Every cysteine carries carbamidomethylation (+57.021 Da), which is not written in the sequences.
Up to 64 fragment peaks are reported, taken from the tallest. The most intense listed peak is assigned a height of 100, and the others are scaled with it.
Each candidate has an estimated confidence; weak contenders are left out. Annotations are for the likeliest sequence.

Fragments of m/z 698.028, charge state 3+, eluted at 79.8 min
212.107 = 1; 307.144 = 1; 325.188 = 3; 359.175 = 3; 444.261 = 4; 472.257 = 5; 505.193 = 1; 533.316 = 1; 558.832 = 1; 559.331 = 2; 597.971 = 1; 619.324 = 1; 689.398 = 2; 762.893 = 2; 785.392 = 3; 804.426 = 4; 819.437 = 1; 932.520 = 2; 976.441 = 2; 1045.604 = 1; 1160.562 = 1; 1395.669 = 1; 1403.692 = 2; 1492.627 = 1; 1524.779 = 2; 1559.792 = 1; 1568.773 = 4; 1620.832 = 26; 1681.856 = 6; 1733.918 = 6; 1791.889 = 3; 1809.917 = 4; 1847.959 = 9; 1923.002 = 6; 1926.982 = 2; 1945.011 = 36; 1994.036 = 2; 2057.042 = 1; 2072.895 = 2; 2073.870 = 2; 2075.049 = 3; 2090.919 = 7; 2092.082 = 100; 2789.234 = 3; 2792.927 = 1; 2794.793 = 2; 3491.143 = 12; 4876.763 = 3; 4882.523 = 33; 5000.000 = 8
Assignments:
y2 +CK 307.144
y4 +LL 533.316
y14 1620.832
y15 +L 1733.918
y16 +N 1847.959
y17 +P 1945.011
b3 +FPN 359.175
b4 +L 472.257
b14 1559.792
a4 444.261
precursor 2092.082
int. PNL 325.188
Peptide: FPNLPYDDALKDGILLCK
Estimated confidence: 0.90
Other candidates: nothing close
Modified residues: only the fixed ones
Molecular formula: C96H150N22O28S
Calculated monoisotopic mass: 2091.0711 Da
Matched intensity: 59%
Bonds covered: 6 of 17

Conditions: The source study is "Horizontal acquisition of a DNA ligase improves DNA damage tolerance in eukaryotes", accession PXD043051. Sample organism: Adineta vaga. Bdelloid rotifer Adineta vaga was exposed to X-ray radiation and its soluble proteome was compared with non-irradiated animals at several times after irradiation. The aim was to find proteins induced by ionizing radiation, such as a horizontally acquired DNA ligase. Recorded for this sample: material: whole animal soluble protein extract. Proteins were proteolysed with trypsin. Which instrument? timsTOF Pro.